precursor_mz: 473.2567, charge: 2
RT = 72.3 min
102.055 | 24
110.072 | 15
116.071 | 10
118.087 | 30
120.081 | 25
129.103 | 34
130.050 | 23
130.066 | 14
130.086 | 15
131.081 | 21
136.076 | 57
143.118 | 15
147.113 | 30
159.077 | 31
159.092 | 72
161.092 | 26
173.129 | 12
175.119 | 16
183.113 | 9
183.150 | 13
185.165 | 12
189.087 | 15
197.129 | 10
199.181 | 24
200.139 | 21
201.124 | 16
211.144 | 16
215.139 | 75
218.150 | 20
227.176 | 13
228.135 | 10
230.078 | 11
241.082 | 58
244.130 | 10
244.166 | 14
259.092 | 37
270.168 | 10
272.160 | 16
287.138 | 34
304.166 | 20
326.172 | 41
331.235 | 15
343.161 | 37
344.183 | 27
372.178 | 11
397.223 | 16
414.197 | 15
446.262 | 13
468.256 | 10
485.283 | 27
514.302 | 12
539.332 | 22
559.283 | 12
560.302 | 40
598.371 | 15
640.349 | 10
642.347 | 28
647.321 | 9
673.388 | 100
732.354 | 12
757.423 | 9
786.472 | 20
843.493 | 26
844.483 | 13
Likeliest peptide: TSDKPIWV
ID confidence: toss-up
Precursor neutral mass: 944.499 Da
What each peak is: y1 118.087; imm. W 159.092; a2 161.092; b2 189.087; y2 304.166; b4-H2O 414.197; y4 514.302; b6 642.347; y6 757.423

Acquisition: Digest: trypsin. Fragmentation technique: HCD.